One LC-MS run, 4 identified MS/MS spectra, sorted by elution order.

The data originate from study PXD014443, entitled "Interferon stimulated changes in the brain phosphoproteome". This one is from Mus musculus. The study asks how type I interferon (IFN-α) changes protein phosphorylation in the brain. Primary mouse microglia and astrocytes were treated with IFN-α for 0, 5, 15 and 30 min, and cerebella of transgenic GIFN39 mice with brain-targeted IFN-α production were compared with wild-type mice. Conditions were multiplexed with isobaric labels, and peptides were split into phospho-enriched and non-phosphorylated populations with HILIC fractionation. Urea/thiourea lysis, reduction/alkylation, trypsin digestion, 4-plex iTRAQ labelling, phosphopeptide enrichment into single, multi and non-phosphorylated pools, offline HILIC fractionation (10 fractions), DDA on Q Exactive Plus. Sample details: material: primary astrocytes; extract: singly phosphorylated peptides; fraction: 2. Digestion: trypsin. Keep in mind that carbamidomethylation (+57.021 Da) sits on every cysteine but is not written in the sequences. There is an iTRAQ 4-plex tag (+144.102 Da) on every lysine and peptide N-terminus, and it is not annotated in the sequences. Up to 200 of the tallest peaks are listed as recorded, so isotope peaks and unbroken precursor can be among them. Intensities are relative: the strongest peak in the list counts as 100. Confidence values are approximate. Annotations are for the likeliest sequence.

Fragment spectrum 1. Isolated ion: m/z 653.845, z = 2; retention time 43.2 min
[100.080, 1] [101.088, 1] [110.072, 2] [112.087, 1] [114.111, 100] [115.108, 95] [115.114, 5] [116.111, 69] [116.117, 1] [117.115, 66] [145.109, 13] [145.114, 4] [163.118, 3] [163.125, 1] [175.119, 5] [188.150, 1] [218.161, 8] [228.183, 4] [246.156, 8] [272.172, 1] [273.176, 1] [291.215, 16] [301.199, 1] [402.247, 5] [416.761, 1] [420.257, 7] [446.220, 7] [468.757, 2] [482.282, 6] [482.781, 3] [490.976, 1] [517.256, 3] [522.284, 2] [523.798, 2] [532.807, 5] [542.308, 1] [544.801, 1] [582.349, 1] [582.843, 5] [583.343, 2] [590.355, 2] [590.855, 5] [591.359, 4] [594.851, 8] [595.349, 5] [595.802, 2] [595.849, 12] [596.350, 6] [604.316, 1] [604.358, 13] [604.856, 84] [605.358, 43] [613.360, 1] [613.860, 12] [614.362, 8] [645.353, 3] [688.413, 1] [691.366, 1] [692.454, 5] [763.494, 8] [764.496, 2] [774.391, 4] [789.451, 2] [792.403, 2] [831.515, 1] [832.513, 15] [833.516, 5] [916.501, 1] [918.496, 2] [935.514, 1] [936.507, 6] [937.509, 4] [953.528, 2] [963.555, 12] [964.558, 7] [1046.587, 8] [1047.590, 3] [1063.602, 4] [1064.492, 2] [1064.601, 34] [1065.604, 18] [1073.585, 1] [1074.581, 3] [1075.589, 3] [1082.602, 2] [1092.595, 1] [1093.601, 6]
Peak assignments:
- reporter ion, 114.11
- reporter ion, 115.11
- reporter ion, 115.11
- reporter ion, 116.11
- reporter ion, 116.12
- reporter ion, 117.12
- whole tag, 145.11
- a1, 218.16
- b1, 246.16
- y1, 291.22
- y2-H2O, 402.25
- y5-H3PO4²⁺, 416.76
- y2, 420.26
- b3-H3PO4, 446.22
- y6-H3PO4²⁺, 482.28
- y6-H3PO4²⁺ M+1, 482.78
- b4-H3PO4, 517.26
- precursor-H3PO4²⁺, 604.86
- precursor-H3PO4²⁺ M+1, 605.36
- y3, 692.45
- y4, 763.49
- y4 M+1, 764.50
- b5-H3PO4, 789.45
- y5-H3PO4, 832.51
- y5-H3PO4 M+1, 833.52
- b6-H3PO4, 918.50
- y6-H3PO4, 963.56
- y6-H3PO4 M+1, 964.56
Putative IDs:
- TMS[Phospho]AKEK (confident, 99%)

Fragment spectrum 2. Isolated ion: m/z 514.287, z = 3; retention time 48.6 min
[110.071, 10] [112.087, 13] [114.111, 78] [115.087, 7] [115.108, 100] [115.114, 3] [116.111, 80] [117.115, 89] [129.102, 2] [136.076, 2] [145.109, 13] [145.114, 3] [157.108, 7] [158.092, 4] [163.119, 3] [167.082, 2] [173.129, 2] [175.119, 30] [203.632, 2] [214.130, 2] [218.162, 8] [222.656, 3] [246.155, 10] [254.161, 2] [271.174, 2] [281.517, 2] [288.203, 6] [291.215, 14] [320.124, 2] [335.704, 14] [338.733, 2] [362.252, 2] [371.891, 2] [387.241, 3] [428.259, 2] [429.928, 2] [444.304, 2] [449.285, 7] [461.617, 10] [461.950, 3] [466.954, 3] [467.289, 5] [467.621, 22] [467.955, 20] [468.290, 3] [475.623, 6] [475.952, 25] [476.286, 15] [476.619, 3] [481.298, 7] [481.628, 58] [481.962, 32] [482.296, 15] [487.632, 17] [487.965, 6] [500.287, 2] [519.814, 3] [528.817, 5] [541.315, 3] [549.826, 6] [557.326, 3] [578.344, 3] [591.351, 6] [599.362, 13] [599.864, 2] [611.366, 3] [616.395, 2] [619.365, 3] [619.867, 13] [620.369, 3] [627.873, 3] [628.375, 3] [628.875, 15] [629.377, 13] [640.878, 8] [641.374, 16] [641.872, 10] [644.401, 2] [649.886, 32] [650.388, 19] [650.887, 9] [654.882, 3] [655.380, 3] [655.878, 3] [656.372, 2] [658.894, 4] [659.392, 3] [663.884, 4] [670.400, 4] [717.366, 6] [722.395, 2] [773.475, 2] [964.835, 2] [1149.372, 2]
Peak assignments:
- imm. R-NH3, 112.09
- reporter ion, 114.11
- reporter ion, 115.11
- reporter ion, 115.11
- reporter ion, 116.11
- reporter ion, 117.12
- whole tag, 145.11
- y1-H2O, 157.11
- y1-NH3, 158.09
- y1, 175.12
- a1, 218.16
- y3²⁺, 222.66
- b1, 246.16
- y2-NH3, 271.17
- y2, 288.20
- y5²⁺, 335.70
- b5-H3PO4²⁺, 387.24
- y3, 444.30
- precursor-H3PO4³⁺, 481.63
- precursor-H3PO4³⁺ M+1, 481.96
- precursor-H3PO4³⁺ M+2, 482.30
- b7-H3PO4²⁺, 500.29
- y8-H3PO4²⁺, 549.83
- b8-H3PO4²⁺, 578.34
- y9-H3PO4²⁺, 599.36
- y9-H3PO4²⁺ M+1, 599.86
- y5, 670.40
- b5-H3PO4, 773.48
Putative IDs:
- TVSKS[Phospho]PERLR (fairly confident, 90%)
- TVS[Phospho]KSPERLR (doubtful, 10%)
Same sequence; the site is what is uncertain.

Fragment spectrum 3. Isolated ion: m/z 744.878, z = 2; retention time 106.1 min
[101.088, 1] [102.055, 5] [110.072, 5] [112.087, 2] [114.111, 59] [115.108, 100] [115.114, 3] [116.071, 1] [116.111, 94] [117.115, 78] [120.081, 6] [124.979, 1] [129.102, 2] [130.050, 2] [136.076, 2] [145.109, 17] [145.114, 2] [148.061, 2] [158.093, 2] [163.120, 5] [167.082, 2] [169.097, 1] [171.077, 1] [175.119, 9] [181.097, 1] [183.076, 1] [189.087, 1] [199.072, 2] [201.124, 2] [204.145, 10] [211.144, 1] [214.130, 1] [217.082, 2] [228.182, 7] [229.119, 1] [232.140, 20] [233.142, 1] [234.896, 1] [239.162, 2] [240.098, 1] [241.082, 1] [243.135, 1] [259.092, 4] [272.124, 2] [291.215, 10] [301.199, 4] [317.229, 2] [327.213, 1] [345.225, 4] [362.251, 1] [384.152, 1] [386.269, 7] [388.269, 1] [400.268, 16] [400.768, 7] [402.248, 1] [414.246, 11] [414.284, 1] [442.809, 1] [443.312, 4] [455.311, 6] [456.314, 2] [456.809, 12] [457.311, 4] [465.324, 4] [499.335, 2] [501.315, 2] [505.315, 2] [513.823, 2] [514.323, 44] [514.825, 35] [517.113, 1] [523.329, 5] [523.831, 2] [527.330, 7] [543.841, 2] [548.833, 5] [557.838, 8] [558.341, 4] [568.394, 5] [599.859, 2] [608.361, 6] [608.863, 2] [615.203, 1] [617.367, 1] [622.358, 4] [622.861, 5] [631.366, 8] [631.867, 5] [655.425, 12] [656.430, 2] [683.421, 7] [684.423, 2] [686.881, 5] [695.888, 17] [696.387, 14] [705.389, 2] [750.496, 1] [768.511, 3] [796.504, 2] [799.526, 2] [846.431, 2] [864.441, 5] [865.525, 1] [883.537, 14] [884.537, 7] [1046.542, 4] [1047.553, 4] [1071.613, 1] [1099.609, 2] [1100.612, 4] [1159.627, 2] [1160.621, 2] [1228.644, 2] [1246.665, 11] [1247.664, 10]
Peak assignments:
- imm. E, 102.06
- reporter ion, 114.11
- reporter ion, 115.11
- reporter ion, 115.11
- reporter ion, 116.11
- reporter ion, 117.12
- y1-H2O, 130.05
- whole tag, 145.11
- y1, 148.06
- internal SE-CO, 189.09
- internal SE-H2O, 199.07
- internal LD-CO, 201.12
- a1, 204.15
- internal SE, 217.08
- internal LD, 229.12
- b1, 232.14
- b1 M+1, 233.14
- y2-H2O, 259.09
- a2, 317.23
- b2-H2O, 327.21
- b2, 345.23
- b5-H3PO4²⁺, 400.27
- b5-H3PO4²⁺ M+1, 400.77
- b3-H3PO4, 414.25
- b6-H3PO4²⁺, 456.81
- b6-H3PO4²⁺ M+1, 457.31
- internal KLD, 501.32
- b7-H3PO4²⁺, 514.32
- b7-H3PO4²⁺ M+1, 514.83
- b4-H3PO4, 527.33
- b8-H3PO4²⁺, 557.84
- b8-H3PO4²⁺ M+1, 558.34
- b9-H3PO4²⁺, 622.36
- b9-H3PO4²⁺ M+1, 622.86
- precursor-H3PO4²⁺, 695.89
- precursor-H3PO4²⁺ M+1, 696.39
- b5-H3PO4, 799.53
- y6-H2O, 846.43
- y6, 864.44
- y8-H3PO4, 1046.54
- y8-H3PO4 M+1, 1047.55
- y9-H3PO4, 1159.63
- y9-H3PO4 M+1, 1160.62
Putative IDs:
- SIS[Phospho]LKLDSEE (fairly confident, 90%)

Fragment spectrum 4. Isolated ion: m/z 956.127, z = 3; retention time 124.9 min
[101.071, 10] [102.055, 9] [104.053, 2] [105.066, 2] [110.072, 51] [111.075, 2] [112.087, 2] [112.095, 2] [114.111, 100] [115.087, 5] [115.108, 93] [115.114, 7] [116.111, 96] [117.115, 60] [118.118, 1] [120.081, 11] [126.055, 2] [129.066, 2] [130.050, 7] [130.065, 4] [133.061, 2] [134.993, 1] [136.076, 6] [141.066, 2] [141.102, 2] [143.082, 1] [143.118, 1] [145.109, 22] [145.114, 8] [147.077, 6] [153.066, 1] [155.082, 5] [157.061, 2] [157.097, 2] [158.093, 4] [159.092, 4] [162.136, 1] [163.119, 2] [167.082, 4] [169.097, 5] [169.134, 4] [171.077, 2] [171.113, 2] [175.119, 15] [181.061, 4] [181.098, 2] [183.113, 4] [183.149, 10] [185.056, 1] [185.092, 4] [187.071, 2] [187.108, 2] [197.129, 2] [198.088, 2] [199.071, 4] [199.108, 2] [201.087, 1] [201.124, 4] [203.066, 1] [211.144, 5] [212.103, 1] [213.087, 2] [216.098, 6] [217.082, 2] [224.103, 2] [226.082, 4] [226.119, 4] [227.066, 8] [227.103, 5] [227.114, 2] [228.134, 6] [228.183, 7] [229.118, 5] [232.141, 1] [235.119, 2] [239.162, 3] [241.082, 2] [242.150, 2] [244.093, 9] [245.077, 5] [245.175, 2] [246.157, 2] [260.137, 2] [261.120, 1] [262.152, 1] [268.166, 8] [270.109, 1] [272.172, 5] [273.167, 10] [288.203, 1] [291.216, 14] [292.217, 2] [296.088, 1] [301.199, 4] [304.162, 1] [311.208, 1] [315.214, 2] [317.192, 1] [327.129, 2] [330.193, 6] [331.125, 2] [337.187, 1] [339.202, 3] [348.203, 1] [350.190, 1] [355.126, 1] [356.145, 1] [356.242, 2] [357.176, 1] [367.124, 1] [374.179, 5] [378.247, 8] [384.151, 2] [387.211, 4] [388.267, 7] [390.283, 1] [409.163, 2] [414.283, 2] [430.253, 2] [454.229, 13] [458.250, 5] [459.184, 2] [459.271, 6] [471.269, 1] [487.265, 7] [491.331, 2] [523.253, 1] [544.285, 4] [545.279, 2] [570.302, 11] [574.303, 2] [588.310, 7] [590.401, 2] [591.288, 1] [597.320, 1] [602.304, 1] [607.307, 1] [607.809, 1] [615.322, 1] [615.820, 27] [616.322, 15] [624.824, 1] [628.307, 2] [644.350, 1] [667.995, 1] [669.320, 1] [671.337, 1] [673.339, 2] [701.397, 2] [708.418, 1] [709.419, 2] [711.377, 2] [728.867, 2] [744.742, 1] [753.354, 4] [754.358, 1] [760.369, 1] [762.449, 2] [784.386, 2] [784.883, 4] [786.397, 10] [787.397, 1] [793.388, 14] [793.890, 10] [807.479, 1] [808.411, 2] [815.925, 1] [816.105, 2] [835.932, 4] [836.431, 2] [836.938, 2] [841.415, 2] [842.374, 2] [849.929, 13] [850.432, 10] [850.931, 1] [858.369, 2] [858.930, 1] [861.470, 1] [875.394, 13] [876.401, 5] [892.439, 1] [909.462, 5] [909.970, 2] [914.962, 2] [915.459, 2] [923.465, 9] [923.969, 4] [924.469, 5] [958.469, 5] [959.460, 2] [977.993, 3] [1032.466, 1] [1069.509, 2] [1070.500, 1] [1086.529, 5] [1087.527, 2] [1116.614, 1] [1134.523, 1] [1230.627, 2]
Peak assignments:
- imm. Q, 101.07
- imm. E, 102.06
- imm. H, 110.07
- imm. H M+1, 111.08
- reporter ion, 114.11
- reporter ion, 115.11
- reporter ion, 115.11
- reporter ion, 116.11
- reporter ion, 117.12
- reporter ion M+1, 118.12
- imm. F, 120.08
- whole tag, 145.11
- internal GAS-H2O, 198.09
- internal GAS, 216.10
- y2-H2O, 228.13
- y2-NH3, 229.12
- internal LGA, 242.15
- internal GAD, 244.09
- a1, 245.18
- internal PLG, 268.17
- b1, 273.17
- b2, 330.19
- internal QSD, 331.13
- internal PLGA, 339.20
- internal HPL, 348.20
- internal PEE, 356.15
- internal LGAD, 357.18
- b3, 387.21
- a4, 430.25
- internal PLGAD, 454.23
- b4, 458.25
- b5, 545.28
- b9²⁺, 574.30
- b10-H3PO4²⁺, 615.82
- b10-H3PO4²⁺ M+1, 616.32
- y7-H2O, 671.34
- b6, 673.34
- b12-H3PO4²⁺, 728.87
- internal PEELFH, 753.35
- internal PEELFH M+1, 754.36
- b7, 760.37
- y8, 786.40
- y8 M+1, 787.40
- b13-H3PO4²⁺, 793.39
- b13-H3PO4²⁺ M+1, 793.89
- b13²⁺, 842.37
- b14-H3PO4²⁺, 849.93
- b14-H3PO4²⁺ M+1, 850.43
- b14-H3PO4²⁺ M+2, 850.93
- b8-NH3, 858.37
- b8, 875.39
- b8 M+1, 876.40
- y9, 923.47
- y9 M+1, 924.47
- b16-NH3²⁺, 1032.47
- b10-H3PO4, 1230.63
Putative IDs:
- QGGASQSDKT[Phospho]PEELFHPLGADSQV (confident, 98%)